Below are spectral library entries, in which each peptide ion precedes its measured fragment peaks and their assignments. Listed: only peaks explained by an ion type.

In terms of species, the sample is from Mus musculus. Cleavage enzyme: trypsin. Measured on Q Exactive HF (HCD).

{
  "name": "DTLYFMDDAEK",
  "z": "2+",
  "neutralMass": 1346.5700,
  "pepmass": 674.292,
  "mz": [136.076,312.155,855.354,120.081,217.082,199.071,189.087,1018.418,708.285,129.102,147.113,347.193,577.246,462.219,187.144,258.144,330.166,130.087,215.139],
  "intensity": [100,84,60,51,48,44,41,37,35,34,27,25,25,24,22,17,17,16,15],
  "ann": ["Y immonium","b3-H2O","y7","F immonium","b2","b2-H2O","a2","y8","y6","y1-H2O","y1","y3","y5","y4","internal TL-CO","y2-H2O","b3","y1-NH3","internal TL"]
}
Certainty: almost certain

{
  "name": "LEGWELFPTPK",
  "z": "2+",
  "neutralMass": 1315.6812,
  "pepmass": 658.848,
  "mz": [215.139,244.165,243.134,120.081,442.266,424.255,129.102,159.092,1074.562,589.336,831.462,300.155,147.113,702.420,233.165,373.150,261.160,226.155],
  "intensity": [100,72,63,62,48,42,41,38,33,29,29,22,20,19,19,15,15,14],
  "ann": ["a2","y2","b2","F immonium","y4","y4-H2O","y1-H2O","W immonium","y9","y5","y7","b3","y1","y6","internal LF-CO","internal EGW","internal LF","y2-H2O"]
}
Certainty: almost certain

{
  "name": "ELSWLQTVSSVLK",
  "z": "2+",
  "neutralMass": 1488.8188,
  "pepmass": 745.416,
  "mz": [215.139,159.092,274.118,974.588,733.446,861.502,201.124,533.330,243.133,312.155,129.102,844.481,246.124,260.197,147.113,498.234,173.129,446.298,225.124,242.150,130.086,632.396,330.166,256.108,1247.693,843.490],
  "intensity": [100,100,62,53,52,45,40,40,34,33,33,31,27,26,24,23,21,21,21,21,18,17,17,14,13,12],
  "ann": ["a2","W immonium","internal SW","y9","y7","y8","internal LS","y5","b2","b3-H2O","y1-H2O","y8-NH3","internal SW-CO","y2","y1","b4-H2O","internal LS-CO","y4","b2-H2O","internal LQ","y1-NH3","y6","b3","internal SW-H2O","y11","y8-H2O"]
}
Certainty: almost certain

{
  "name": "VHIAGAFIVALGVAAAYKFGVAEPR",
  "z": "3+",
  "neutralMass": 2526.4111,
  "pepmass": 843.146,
  "mz": [237.134,228.134,350.219,272.172,120.081,341.218,1435.764,775.406,1279.678,136.076,209.139,1208.645,696.383,405.237,1066.567,1137.613,628.341,809.469,1089.608,903.506,1619.898,175.119],
  "intensity": [100,43,39,37,28,17,16,14,13,13,11,10,9,9,8,8,7,7,7,7,6,6],
  "ann": ["b2","internal GVA","b3","y2","F immonium","internal VALG","y14","y7","y12","Y immonium","a2","y11","b7","b8²⁺","y9","y10","y6","b8","y22²⁺","y8","y16","y1"]
}
Certainty: almost certain

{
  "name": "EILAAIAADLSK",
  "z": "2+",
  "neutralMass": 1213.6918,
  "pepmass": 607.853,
  "mz": [215.139,243.134,338.207,604.330,788.451,859.487,717.413,185.128,409.244,157.134,347.229,256.165,234.145,533.293,972.571,258.108,225.123,462.256,371.192,129.102,356.217,201.123,147.113,327.202,480.280],
  "intensity": [100,37,33,33,27,22,21,19,19,19,17,17,15,15,13,11,11,10,10,9,9,8,7,7,6],
  "ann": ["a2","b2","b3-H2O","y6","y8","y9","y7","internal LA","b4-H2O","internal LA-CO","y3","internal LAA","y2","y5","y10","internal AAD","b2-H2O","y4","internal IAAD","y1-H2O","b3","internal LS","y1","internal AAIA","b5-H2O"]
}
Certainty: almost certain